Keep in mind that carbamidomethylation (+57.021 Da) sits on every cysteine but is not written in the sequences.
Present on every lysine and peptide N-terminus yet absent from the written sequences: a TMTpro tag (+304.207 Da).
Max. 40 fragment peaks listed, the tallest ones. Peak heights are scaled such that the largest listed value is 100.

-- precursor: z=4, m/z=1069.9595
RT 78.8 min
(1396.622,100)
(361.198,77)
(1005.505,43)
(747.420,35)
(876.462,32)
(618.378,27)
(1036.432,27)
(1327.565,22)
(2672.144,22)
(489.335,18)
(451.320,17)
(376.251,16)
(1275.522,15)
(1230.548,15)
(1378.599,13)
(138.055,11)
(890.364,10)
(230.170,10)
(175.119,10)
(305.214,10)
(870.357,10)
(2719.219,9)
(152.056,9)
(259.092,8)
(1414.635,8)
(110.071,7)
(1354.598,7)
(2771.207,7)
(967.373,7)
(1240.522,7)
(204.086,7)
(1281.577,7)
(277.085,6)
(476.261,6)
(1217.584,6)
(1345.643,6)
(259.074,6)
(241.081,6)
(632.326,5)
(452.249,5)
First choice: ALEEEEM(ox)EQVGQAEHLEEEHDPS(ph)PEEQDRDWR
Confidence: high, 90%
PTMs: oxidation on M7 and phosphorylation on S23
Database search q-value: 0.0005
Source protein: Golgi integral membrane protein 4 (Golim4, Q8BXA1)
Position in protein: 306-337
Protein's organism: Mus musculus
Neutral mass: 4275.809 Da
Annotation: 110.071 is H immonium, 175.119 is y1, 241.081 is internal EE-H2O, 259.074 is internal EM(ox)-H2O, 259.092 is internal EE, 277.085 is internal EM(ox), 305.214 is tag ion, 361.198 is y2, 376.251 is b1, 489.335 is b2, 618.378 is b3, 632.326 is y4, 747.420 is b4, 876.462 is b5, 1005.505 is b6, 1217.584 is b8-CH4SO, 1230.548 is y9, 1281.577 is b8, 1345.643 is b9-CH4SO, 1396.622 is y11-H3PO4, 2719.219 is b21-CH4SO

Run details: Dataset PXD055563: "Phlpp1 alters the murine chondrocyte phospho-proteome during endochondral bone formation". Source species: Mus musculus. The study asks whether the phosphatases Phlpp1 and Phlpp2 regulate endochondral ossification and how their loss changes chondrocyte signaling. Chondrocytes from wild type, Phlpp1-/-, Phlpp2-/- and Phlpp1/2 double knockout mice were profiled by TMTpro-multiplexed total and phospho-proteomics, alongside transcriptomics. The sample: material: chondrocytes; extract: phosphopeptide enriched (Fe-NTA); fraction: 07. Digested with trypsin. Tandem mass spectra were obtained on Orbitrap Fusion Lumos.